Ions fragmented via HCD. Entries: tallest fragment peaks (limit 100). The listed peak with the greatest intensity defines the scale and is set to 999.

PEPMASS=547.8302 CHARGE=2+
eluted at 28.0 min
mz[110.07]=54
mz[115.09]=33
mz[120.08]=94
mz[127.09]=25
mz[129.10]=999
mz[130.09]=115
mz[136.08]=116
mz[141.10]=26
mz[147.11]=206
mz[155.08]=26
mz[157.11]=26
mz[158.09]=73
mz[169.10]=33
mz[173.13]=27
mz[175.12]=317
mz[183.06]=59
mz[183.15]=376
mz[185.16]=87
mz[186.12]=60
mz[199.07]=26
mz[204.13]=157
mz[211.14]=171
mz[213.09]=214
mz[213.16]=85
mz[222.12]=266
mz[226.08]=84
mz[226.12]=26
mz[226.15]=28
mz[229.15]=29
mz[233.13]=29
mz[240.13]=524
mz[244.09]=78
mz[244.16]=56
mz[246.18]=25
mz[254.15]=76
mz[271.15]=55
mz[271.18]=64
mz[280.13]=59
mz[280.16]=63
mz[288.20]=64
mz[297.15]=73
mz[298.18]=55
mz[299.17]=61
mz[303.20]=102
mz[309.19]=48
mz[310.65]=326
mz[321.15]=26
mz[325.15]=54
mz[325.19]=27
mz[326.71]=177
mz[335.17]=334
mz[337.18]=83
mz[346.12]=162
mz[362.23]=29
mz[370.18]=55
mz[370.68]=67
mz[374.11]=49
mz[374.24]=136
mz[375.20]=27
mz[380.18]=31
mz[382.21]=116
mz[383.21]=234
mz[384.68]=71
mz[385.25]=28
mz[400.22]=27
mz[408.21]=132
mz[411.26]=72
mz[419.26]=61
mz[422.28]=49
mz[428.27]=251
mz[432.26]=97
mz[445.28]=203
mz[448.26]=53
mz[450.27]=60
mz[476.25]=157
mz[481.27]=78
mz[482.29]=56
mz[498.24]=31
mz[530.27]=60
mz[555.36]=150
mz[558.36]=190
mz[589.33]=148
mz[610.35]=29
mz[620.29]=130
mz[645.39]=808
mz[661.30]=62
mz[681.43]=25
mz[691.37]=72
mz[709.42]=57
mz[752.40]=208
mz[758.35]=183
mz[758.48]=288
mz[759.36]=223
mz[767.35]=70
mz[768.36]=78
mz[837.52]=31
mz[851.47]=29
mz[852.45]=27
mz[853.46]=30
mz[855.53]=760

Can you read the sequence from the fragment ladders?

The precursor ion (m/z 547.8302, charge 2+) has a neutral mass of 1093.646 Da.

y-ion ladder, read starting at the C-terminus, from H2O plus a proton (19.018):
y1 147.11: +128.09 = K
y2 246.18: +99.07 = V
y3 303.20: +57.02 = G
y4 374.24: +71.04 = A
y5 445.28: +71.04 = A
y6 558.36: +113.08 = L/I
y7 645.39: +87.03 = S
y8 758.48: +113.09 = L/I
y9 855.53: +97.05 = P
Delta mass, final y ion to intact peptide (MH+): 239.12 = a gap, left open

Stepping through the b ions from the N-terminus, beginning from a proton (1.007):
b? 240.13: +239.12 = a gap, left open
b? 337.18: +97.05 = P
b? 450.27: +113.09 = L/I

What the steps support is <239.12>PLSLAAGVK; they leave the rest open. Any L could be I.

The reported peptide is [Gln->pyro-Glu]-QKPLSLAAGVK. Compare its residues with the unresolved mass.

[Gln->pyro-Glu]-QK accounts for the 239.12 gap (calc. 239.127).
The peptide's calculated mass is 1093.650 Da.

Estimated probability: 99%
Fragment matches: 147.11 y_1 | 246.18 y_2 | 303.20 y_3 | 374.24 y_4 | 445.28 y_5 | 558.36 y_6 | 645.39 y_7 | 758.48 y_8 | 855.53 y_9 | 428.27 y_9++ | 240.13 b_2 | 337.18 b_3 | 450.27 b_4 | 129.10 y_1-H2O | 130.09 y_1-NH3 | 229.15 y_2-NH3 | 837.52 y_9-H2O | 419.26 y_9-H2O++ | 222.12 b_2-H2O | 432.26 b_4-H2O | 309.19 a_3 | 422.28 a_4 | 280.16 internal PLS-H2O | 298.18 internal PLS | 299.17 internal AAGV | 411.26 internal PLSL | 482.29 internal PLSLA
Likely co-fragmented peptide: NRHPDFLPYDHAR (3+, m/z 546.60): 175.12 y_1 | 271.15 b_2 | 383.21 y_3 | 408.21 b_3 | 498.24 y_4 | 620.29 b_5 | 661.30 y_5 | 758.35 y_6 | 767.35 b_6